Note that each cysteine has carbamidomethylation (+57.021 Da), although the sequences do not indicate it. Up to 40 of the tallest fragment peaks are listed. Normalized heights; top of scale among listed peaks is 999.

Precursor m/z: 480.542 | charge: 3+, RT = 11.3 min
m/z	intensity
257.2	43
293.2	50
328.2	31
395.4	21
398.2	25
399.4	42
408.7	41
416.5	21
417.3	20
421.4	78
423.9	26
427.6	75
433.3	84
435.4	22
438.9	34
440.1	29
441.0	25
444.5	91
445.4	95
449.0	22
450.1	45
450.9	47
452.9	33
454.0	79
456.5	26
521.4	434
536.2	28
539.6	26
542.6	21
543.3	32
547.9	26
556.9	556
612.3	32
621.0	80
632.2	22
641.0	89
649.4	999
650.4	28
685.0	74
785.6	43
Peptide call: AAGQAPGHEDCNGR, 0.99
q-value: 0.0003
Protein's organism: Mus musculus
Neutral mass: 1438.604 Da
Assignments:
444.5	y7^2
521.4	y9^2
556.9	y10^2
649.4	y12^2
433.3	y12^3
685.0	y13^2
621.0	y11^2 or y5

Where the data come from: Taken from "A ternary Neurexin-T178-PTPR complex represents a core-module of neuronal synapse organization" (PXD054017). The study covers Mus musculus and Rattus norvegicus. Sample details: material: brain membrane fraction; treatment: affinity purification with anti-CAC1E; method: Orbitrap Elite, CID top10. Proteins were subjected to digestion with trypsin. The technique used to fragment the peptides was CID. Fragment m/z values are accurate only to about 0.5.